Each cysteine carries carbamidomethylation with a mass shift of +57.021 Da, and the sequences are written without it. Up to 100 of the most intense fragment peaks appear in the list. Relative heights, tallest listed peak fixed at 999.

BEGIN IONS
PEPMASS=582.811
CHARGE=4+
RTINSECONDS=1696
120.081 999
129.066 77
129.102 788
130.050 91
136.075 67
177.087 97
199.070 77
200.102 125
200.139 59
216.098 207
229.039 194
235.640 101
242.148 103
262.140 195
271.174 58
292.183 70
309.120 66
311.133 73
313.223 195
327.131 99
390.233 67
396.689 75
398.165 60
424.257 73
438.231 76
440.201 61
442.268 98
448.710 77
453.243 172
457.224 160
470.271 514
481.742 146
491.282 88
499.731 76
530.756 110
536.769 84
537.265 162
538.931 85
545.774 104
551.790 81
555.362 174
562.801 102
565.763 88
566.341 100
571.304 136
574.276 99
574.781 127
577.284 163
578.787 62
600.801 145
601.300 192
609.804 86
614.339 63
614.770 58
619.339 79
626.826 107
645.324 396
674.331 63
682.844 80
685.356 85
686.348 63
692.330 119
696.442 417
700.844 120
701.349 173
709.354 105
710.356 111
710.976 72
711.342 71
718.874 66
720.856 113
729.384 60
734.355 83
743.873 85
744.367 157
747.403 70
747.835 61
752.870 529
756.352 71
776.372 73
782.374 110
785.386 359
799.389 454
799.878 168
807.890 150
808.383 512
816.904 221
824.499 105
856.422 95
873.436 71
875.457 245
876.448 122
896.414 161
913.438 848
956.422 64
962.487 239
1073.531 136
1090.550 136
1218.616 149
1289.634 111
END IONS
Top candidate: KAAAQLLQSQAQQSGAQQTKKD [very high, 99%]
Modifications: none
Elemental formula: C96H166N32O35
Cleavages seen: 17 of 21
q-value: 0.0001
Protein: Septin-11 (SEPTIN11, Q9NVA2)
Protein positions: 399-420
Protein's organism: Homo sapiens
Fragment annotation: 129.066 -> int. GA | 200.102 -> int. AQ | 200.139 -> b(2) | 216.098 -> int. QS | 235.640 -> b(5)^2 | 242.148 -> int. QL | 262.140 -> y(2) | 271.174 -> b(3) | 292.183 -> b(6)^2 | 390.233 -> y(3) | 438.231 -> y(8)^2 | 453.243 -> b(5)-NH3 | 470.271 -> b(5) | 481.742 -> y(9)^2 | 491.282 -> y(4) | 536.769 -> y(10)-H2O^2 | 537.265 -> y(10)-NH3^2 | 545.774 -> y(10)^2 | 600.801 -> y(11)-H2O^2 | 601.300 -> y(11)-NH3^2 | 609.804 -> y(11)^2 | 619.339 -> y(5) | 645.324 -> y(12)^2 | 696.442 -> b(7) | 700.844 -> y(13)-NH3^2 | 701.349 -> y(13)-NH3^2 13C | 709.354 -> y(13)^2 | 710.356 -> y(20)^3 | 718.874 -> b(14)-NH3^2 | 729.384 -> y(6)-H2O | 743.873 -> y(14)-H2O^2 | 744.367 -> y(14)-NH3^2 | 747.403 -> y(6) | 752.870 -> y(14)^2 | 807.890 -> y(15)-H2O^2 | 808.383 -> y(15)-NH3^2 | 816.904 -> y(15)^2 | 824.499 -> b(8) | 873.436 -> y(16)^2 | 875.457 -> y(8) | 962.487 -> y(9) | 1073.531 -> y(10)-NH3 | 1090.550 -> y(10) | 1218.616 -> y(11) | 1289.634 -> y(12)
Likely co-fragmented peptide: KAIEENNNFS (2+, m/z 583.28): 313.223 -> b(3) | 442.268 -> b(4) | 571.304 -> b(5) | 799.389 -> b(7) | 913.438 -> b(8)

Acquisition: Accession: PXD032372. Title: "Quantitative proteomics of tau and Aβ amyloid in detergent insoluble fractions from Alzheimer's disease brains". Origin (species): Homo sapiens. Sample details: material: frontal cortex; clinical group: Alzheimer's disease. The enzyme used for digestion was Lys-N. The mass spectrometer used was Orbitrap Eclipse, with HCD as the fragmentation method.